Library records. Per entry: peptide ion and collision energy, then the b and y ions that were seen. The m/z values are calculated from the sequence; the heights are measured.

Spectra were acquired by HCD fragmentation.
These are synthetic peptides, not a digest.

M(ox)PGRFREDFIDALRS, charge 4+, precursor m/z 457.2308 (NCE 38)
106.050   1 (y1)
223.640   1 (y4^2)
245.095   1 (b2)
262.151   8 (y2)
335.824   3 (b8^3)
375.235   17 (y3)
381.197   3 (b6^2)
445.719   2 (b7^2)
446.272   34 (y4)
458.218   4 (b4)
503.232   100 (b8^2)
522.257   2 (b13^3)
527.943   1 (y13^3)
560.294   2 (y14^3)
561.299   43 (y5)
576.766   9 (b9^2)
633.308   1 (b10^2)
674.383   1 (y6)
690.822   2 (b11^2)
821.452   1 (y7)

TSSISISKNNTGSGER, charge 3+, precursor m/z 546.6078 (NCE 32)
175.119   11 (y1)
181.095   2 (y3^2)
189.087   24 (b2)
276.119   8 (b3)
303.646   3 (y6^2)
448.215   9 (y4)
476.235   2 (b5)
481.736   13 (y9^2)
505.237   32 (y5)
525.252   49 (y10^2)
581.794   24 (y11^2)
606.284   13 (y6)
625.310   100 (y12^2)
681.852   23 (y13^2)
720.327   13 (y7)
725.368   66 (y14^2)
768.884   16 (y15^2)
834.370   26 (y8)
962.465   5 (y9)
1049.497   14 (y10)

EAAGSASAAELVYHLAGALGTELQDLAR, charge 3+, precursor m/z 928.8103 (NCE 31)
175.119   13 (y1)
201.087   41 (b2)
246.156   11 (y2)
272.124   21 (b3)
329.146   7 (b4)
359.240   24 (y3)
416.178   12 (b5)
474.267   10 (y4)
487.215   8 (b6)
574.247   8 (b7)
602.326   12 (y5)
679.323   7 (b14^2)
715.410   23 (y6)
782.926   18 (y15^2)
835.413   6 (b18^2)
844.452   20 (y7)
864.457   30 (y16^2)
913.992   15 (y17^2)
945.500   20 (y8)
970.534   20 (y18^2)
1002.521   85 (y9)
1035.055   22 (y19^2)
1070.573   57 (y20^2)
1106.092   44 (y21^2)
1115.605   35 (y10)
1149.608   100 (y22^2)
1185.127   60 (y23^2)
1186.643   22 (y11)
1228.643   30 (y24^2)
1243.664   50 (y12)
1257.153   44 (y25^2)
1292.672   35 (y26^2)
1314.701   41 (y13)
1427.785   30 (y14)
1564.844   14 (y15)
1727.907   7 (y16)

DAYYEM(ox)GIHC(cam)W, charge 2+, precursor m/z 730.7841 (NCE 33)
187.071   57 (b2)
205.097   21 (y1)
350.135   73 (b3)
365.128   38 (y2)
410.167   2 (y6^2)
502.187   100 (y3)
513.198   7 (b4)
556.220   6 (y8^2)
637.752   6 (y9^2)
642.241   5 (b5)
672.292   33 (y5)
819.328   38 (y6)
948.370   46 (y7)
1096.440   6 (b9)
1111.434   42 (y8)
1274.497   6 (y9)

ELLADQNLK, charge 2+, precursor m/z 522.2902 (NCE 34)
147.113   8 (y1)
243.134   33 (b2)
260.197   6 (y2)
344.685   1 (y6^2)
356.218   2 (b3)
374.240   13 (y3)
401.227   3 (y7^2)
502.298   21 (y4)
617.325   57 (y5)
670.341   3 (b6)
688.362   100 (y6)
801.446   57 (y7)
914.531   1 (y8)

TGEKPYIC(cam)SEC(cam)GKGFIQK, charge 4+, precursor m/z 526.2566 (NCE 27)
147.113   10 (y1)
159.076   16 (b2)
275.171   4 (y2)
338.669   4 (b6^2)
395.211   4 (b7^2)
438.537   21 (y11^3)
469.250   8 (y8^2)
476.232   6 (y12^3)
533.771   8 (y9^2)
562.937   6 (y14^3)
577.287   48 (y10^2)
592.345   4 (y5)
605.636   17 (y15^3)
648.650   17 (y16^3)
657.302   100 (y11^2)
667.657   78 (y17^3)
676.330   42 (b6)
713.844   15 (y12^2)
789.414   13 (b7)
795.376   5 (y13^2)
843.903   37 (y14^2)

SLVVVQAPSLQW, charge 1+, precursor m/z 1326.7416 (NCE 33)
201.123   34 (b2)
205.097   2 (y1)
300.192   100 (b3)
333.156   27 (y2)
399.260   74 (b4)
446.240   7 (y3)
498.329   19 (b5)
533.272   2 (y4)
626.387   6 (b6)
630.325   60 (y5)
697.424   17 (b7)
701.362   15 (y6)
829.420   1 (y7)
994.593   1 (b10)

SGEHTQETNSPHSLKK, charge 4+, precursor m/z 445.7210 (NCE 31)
145.061   38 (b2)
147.113   68 (y1)
206.085   5 (b4^2)
256.609   7 (b5^2)
275.208   24 (y2)
306.695   17 (y5^2)
320.638   8 (b6^2)
355.221   48 (y6^2)
388.292   8 (y3)
398.737   21 (y7^2)
411.162   23 (b4)
455.759   23 (y8^2)
475.324   49 (y4)
502.927   37 (y13^3)
506.283   57 (y9^2)
512.210   14 (b5)
545.941   24 (y14^3)
564.948   100 (y15^3)
570.804   32 (y10^2)
612.383   28 (y5)
634.833   9 (y11^2)
640.269   24 (b6)
653.276   12 (b12^2)
685.357   26 (y12^2)
709.436   78 (y6)
753.887   5 (y13^2)
769.311   18 (b7)
796.468   27 (y7)
910.510   14 (y8)
984.402   9 (b9)
1011.558   7 (y9)
1140.601   10 (y10)